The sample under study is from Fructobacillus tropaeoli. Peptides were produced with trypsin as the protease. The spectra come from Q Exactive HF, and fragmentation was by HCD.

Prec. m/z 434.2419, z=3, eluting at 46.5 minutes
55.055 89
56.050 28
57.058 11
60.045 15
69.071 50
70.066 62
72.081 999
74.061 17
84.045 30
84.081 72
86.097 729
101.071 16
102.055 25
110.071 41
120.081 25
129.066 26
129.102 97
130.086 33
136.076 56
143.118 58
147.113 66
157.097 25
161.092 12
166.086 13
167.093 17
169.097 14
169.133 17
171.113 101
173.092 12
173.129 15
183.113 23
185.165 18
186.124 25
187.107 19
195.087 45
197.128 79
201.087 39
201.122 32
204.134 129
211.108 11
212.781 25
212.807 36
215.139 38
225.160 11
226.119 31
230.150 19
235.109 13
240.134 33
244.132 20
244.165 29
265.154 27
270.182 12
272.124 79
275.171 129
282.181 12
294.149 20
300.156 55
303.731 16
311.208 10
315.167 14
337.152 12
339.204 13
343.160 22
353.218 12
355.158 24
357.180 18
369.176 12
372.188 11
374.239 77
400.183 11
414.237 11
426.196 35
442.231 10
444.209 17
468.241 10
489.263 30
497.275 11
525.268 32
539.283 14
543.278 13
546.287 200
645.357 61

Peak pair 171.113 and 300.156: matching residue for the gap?
A residue mass of 129.043, that of glutamate (E), matches the observed gap of 129.043.

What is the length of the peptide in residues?
Its length is 14 residues.

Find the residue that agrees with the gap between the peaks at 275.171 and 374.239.
Gap: 99.068 | Match: valine (V) | Residue mass: 99.068

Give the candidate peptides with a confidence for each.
{"VAEVGSIVGDVAGK": "99%"}

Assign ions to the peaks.
60.045 [imm S], 72.081 [imm V], 74.061 [y1 2+], 84.045 [imm E-H2O], 84.081 [imm K-NH3], 86.097 [imm L/I], 101.071 [internal AG-CO], 102.055 [imm E], 129.066 [internal AG], 129.102 [y1-H2O], 130.086 [y1-NH3], 143.118 [a2], 147.113 [y1], 157.097 [internal VG], 171.113 [b2], 173.092 [internal AE-CO], 173.129 [internal SI-CO], 183.113 [internal SI-H2O], 186.124 [y2-H2O], 187.107 [y2-NH3], 201.087 [internal AE], 201.122 [internal SI], 204.134 [y2], 270.182 [internal IVG], 272.124 [internal VGD], 275.171 [y3], 300.156 [b3], 343.160 [internal GDVA], 374.239 [y4], 414.237 [y9-H2O 2+], 489.263 [y5], 525.268 [b6-H2O], 543.278 [b6], 546.287 [y6], 645.357 [y7]

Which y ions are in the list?
y1, y2, y3, y4, y5, y6 and y7.

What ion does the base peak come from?
It is imm V at m/z 72.081: the immonium ion of valine.

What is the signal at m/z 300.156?
The peak at m/z 300.156 is the ion b3, which here means the first 3 residues (VAE), charge 1+.

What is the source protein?
Ribose-phosphate pyrophosphokinase (prsA, A0A3F3HGJ3), residues 206 to 219.